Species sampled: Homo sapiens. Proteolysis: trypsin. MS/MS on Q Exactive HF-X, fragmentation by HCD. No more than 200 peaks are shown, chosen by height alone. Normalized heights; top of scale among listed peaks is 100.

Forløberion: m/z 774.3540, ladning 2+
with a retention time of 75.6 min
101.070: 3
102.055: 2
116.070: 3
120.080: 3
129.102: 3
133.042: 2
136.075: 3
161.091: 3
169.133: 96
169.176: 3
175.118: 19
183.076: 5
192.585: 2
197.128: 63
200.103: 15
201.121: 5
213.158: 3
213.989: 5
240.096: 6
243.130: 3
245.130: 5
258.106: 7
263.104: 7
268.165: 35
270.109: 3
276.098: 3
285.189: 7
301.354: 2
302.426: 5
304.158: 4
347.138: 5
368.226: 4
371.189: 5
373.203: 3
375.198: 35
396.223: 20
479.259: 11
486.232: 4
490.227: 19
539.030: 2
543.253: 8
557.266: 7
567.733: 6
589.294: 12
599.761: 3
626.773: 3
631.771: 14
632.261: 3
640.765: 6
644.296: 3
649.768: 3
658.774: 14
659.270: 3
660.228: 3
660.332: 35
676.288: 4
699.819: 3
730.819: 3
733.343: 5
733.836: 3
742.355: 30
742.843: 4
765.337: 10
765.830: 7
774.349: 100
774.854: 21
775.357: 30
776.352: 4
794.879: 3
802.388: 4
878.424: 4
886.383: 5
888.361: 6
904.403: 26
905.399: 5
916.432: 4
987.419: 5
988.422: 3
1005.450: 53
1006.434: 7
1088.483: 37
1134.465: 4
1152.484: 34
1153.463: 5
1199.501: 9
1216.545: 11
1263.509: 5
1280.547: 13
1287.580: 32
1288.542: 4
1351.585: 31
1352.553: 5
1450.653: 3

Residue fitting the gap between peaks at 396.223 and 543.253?
Subtraction gives 147.030, which matches the residue mass of methionine (M) with oxidation (147.035).

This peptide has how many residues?
It has 14 residues.

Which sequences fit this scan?
1) PVAQM[+15.9949]TEDAVDAER | confident

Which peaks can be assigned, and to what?
- y1 +R, 175.118
- y2 +E, 304.158
- y3 +A, 375.198
- y4 +D, 490.227
- y5 +V, 589.294
- y6 +A, 660.332
- y8 +ED, 904.403
- y9 +T, 1005.450
- y10 +M[+15.9949], 1152.484
- y11 +Q, 1280.547
- y11++, 640.765
- y12 +A, 1351.585
- y12++, 676.288
- y13 +V, 1450.653
- b2 +PV, 197.128
- b3 +A, 268.165
- b4 +Q, 396.223
- b5 +M[+15.9949], 543.253
- b6 +T, 644.296
- b8 +ED, 888.361
- y8-H2O, 886.383
- y9-H2O, 987.419
- y10-CH4SO, 1088.483
- y10-H2O, 1134.465
- y10-H2O++, 567.733
- y11-CH4SO, 1216.545
- y11-NH3, 1263.509
- y11-H2O++, 631.771
- y11-NH3++, 632.261
- y12-CH4SO, 1287.580
- b5-CH4SO, 479.259
- a2, 169.133
- a4, 368.226
- parent-CH4SO++, 742.355
- parent-H2O++, 765.337
- parent++, 774.349
- internal-AQ, 200.103
- internal-QM[+15.9949], 276.098
- internal-AQM[+15.9949], 347.138
- Q immonium, 101.070
- E immonium, 102.055
- parent++ M+1, 774.854
- parent++ M+2, 775.357
- y8 M+1, 905.399
- y9-H2O M+1, 988.422

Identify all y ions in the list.
y1, y2, y3, y4, y5, y6, y8, y9, y10, y11, y12 and y13.